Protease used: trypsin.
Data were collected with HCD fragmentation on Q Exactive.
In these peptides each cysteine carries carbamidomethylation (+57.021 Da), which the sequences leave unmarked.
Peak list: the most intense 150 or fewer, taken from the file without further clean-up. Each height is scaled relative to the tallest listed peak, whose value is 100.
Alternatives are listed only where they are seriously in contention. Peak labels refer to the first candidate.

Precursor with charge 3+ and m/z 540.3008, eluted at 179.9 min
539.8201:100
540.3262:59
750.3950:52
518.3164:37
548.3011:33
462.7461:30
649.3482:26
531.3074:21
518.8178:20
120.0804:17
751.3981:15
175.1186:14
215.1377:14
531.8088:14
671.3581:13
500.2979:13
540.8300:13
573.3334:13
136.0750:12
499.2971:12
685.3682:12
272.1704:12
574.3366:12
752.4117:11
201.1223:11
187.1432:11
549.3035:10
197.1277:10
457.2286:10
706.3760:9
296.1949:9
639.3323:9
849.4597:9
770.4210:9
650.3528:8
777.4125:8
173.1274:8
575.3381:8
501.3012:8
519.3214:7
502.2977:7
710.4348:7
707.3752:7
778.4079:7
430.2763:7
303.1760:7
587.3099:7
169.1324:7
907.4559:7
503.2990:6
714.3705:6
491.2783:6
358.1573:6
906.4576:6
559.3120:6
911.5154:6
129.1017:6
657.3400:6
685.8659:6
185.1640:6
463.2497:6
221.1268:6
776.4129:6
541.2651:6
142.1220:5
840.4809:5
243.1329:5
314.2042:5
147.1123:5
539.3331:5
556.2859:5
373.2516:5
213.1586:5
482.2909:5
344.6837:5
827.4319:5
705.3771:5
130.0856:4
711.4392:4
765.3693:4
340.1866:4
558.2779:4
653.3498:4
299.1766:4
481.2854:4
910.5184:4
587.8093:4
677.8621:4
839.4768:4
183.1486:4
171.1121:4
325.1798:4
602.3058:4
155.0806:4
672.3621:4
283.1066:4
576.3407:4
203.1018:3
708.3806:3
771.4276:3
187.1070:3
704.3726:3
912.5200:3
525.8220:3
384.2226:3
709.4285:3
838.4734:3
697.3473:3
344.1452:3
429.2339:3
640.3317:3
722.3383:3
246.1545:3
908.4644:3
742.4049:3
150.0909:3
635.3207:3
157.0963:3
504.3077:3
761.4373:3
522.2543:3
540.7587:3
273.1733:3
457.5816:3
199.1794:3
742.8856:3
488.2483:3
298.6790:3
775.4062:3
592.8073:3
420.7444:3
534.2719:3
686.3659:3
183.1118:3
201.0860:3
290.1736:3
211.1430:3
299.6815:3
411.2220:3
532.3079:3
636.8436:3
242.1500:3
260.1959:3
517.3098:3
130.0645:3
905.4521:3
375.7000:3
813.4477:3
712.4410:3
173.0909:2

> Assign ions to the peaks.
y1-H2O+ 129.10, y1-NH3+ 130.09, y1+ 147.11, a2+ 187.14, b2-H2O+ 197.13, b2+ 215.14, y2+ 260.20, b3-H2O+ 296.19, b3+ 314.20, y7++ 325.18, int. EDV 344.15, int. LED 358.16, y8++ 375.70, int. VLED 457.23, y5+ 491.28, y6+ 548.30, y6+ 13C 549.30, y7+ 649.35, y7+ 13C 650.35, y13++ 653.35, b6+ 671.36, b6+ 13C 672.36, y8+ 750.40, y8+ 13C 751.40, b7-H2O+ 752.41, b7+ 770.42, b7+ 13C 771.43, y9+ 849.46

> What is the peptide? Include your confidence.
ITVLEDVVTTGGSSLK
Reliability: 99%

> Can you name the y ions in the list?
y1, y2, y5, y6, y7, y8, y9 and y13.